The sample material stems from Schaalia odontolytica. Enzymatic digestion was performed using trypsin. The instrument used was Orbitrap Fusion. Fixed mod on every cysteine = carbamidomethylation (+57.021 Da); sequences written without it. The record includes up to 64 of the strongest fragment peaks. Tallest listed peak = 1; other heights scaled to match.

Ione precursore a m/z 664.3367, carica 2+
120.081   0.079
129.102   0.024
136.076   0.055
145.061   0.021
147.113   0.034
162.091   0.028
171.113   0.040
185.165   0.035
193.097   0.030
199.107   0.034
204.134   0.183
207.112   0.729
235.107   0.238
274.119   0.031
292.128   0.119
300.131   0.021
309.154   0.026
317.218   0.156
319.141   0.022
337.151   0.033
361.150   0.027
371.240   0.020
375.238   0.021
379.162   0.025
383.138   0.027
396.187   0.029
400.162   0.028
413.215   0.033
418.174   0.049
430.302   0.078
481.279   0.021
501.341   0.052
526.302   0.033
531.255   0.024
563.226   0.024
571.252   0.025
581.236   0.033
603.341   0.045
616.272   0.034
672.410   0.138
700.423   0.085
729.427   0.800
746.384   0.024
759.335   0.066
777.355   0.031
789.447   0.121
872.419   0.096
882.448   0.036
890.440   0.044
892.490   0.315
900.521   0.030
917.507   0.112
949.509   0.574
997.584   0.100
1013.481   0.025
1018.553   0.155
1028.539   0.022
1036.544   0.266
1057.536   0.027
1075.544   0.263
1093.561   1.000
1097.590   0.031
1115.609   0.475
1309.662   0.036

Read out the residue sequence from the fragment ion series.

The neutral mass is 1326.659 Da for the 2+ precursor at m/z 664.3367.

Reading from the C-terminal end, the y series starts at water plus a proton (19.018):
y1 147.113: +128.095 = K
y2 204.134: +57.021 = G
y3 317.218: +113.084 = L/I
y4 430.302: +113.084 = L/I
y5 501.341: +71.039 = A
y7 672.410: +171.069 = possibly G + N
y8 729.427: +57.017 = G
y9 892.490: +163.063 = Y
y10 949.509: +57.019 = G
y11 1036.544: +87.035 = S
y12 1093.561: +57.017 = G
Delta (MH+ - last y): 234.11 = possibly A + Y, or F + S, or H + P

For the b series, read from the N-terminus and start from a proton (1.007):
b2 235.107: +234.100 = possibly A + Y, or F + S, or H + P
b3 292.128: +57.021 = G
b4 379.162: +87.034 = S

Combined: <gap 234.100>GSGYG<gap 171.069>ALLGK. These steps give only the mass of each gap. I and L are not distinguished.

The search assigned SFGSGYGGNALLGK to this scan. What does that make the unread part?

Gap 234.100 -> SF (234.100)
Gap 171.069 -> GN (171.064)
Total: 1326.657 Da calculated, 1326.659 Da from the precursor.

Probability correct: 99%
Ions assigned: {"120.081": "imm F", "129.102": "y(1)-18", "136.076": "imm Y", "145.061": "internal GS", "147.113": "y(1)", "171.113": "internal LG", "204.134": "y(2)", "207.112": "a(2)", "235.107": "b(2)", "274.119": "b(3)-18", "292.128": "b(3)", "300.131": "internal GGNA", "317.218": "y(3)", "361.150": "b(4)-18", "379.162": "b(4)", "418.174": "b(5)-18", "430.302": "y(4)", "501.341": "y(5)", "581.236": "b(6)-18", "672.410": "y(7)", "729.427": "y(8)", "892.490": "y(9)", "949.509": "y(10)", "1036.544": "y(11)", "1075.544": "y(12)-18", "1093.561": "y(12)"}